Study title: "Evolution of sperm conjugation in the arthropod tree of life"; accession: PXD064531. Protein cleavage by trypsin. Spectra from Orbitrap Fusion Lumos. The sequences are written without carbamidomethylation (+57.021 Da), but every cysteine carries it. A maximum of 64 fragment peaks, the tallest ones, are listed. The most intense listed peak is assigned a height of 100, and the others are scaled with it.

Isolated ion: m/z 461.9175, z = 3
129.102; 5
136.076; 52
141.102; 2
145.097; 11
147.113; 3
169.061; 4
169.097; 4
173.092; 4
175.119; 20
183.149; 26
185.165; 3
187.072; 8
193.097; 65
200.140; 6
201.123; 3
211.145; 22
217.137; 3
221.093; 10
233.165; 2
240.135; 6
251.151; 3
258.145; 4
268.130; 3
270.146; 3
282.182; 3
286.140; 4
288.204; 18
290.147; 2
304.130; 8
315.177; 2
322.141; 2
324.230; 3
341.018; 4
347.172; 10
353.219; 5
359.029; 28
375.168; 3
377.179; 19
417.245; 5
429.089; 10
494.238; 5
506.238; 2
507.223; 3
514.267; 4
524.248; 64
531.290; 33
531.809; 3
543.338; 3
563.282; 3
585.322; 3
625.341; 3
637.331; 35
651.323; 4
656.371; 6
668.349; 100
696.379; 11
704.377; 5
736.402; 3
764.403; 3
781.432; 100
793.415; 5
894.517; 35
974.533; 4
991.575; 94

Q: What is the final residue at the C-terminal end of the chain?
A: R = arginine.

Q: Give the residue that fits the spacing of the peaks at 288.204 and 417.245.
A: The residue matching the gap of 129.041 is glutamate (E), residue mass 129.043.

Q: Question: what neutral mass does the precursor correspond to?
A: The calculation (m/z − 1.00728) × 3 returns 1382.731 Da.

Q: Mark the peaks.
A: 136.076 = immonium Y; 141.102 = int(AP-CO); 145.097 = int(TA-CO); 169.097 = int(AP); 173.092 = int(TA); 175.119 = y1; 183.149 = int(PI-CO); 193.097 = a2; 211.145 = int(PI); 221.093 = b2; 251.151 = int(IH); 270.146 = int(TAP); 282.182 = int(API); 288.204 = y2; 304.130 = b3-H2O; 322.141 = b3; 324.230 = int(PII); 375.168 = b4-H2O; 417.245 = y3; 494.238 = int(IHNE); 514.267 = y4-NH3; 531.290 = y4; 531.809 = y9^2; 651.323 = y5-NH3; 668.349 = y5; 704.377 = int(PIIHNE); 764.403 = y6-NH3; 781.432 = y6; 894.517 = y7; 991.575 = y8

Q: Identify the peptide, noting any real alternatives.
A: GYTAPIIHNEIR
Confidence in the match: 0.99

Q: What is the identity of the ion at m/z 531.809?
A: The signal at m/z 531.809 is annotated y9^2: the last 9 residues (APIIHNEIR), charge 2+.

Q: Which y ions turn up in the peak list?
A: y1, y2, y3, y4, y5, y6, y7, y8 and y9.

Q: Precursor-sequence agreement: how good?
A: Theoretical m/z 461.9175; mass error 0.0 ppm.